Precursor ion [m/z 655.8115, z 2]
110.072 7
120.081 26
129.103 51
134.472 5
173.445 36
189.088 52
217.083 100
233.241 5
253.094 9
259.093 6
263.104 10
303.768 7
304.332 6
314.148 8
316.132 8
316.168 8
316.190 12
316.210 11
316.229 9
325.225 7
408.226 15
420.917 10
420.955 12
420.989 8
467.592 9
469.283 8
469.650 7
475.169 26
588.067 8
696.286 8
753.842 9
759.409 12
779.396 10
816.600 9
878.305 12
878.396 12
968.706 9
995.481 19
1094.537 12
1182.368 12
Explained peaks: 408.226 (y3 +KNF) | 779.396 (y6 +EEL) | 1094.537 (y9 +VSE) | 217.083 (b2 +SE) | 263.104 (y2-NH3) | 189.088 (a2) | 475.169 (internal SEEE) | 120.081 (imm. F)
Suggested sequence: SEVSEEELKNF
Match probability: 0.90
Also possible: -
Formula: C56H87N13O23
Calculated monoisotopic mass: 1309.6038 Da
Precursor error: +3.6 ppm
Explained intensity: 41%
Organism: Homo sapiens
Observed mass: 1309.608 Da

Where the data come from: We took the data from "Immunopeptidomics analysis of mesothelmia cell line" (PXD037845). The specimen is from Homo sapiens. Keep in mind that nobody digested this sample with a protease before measuring it. What were the spectra measured on? Orbitrap Fusion.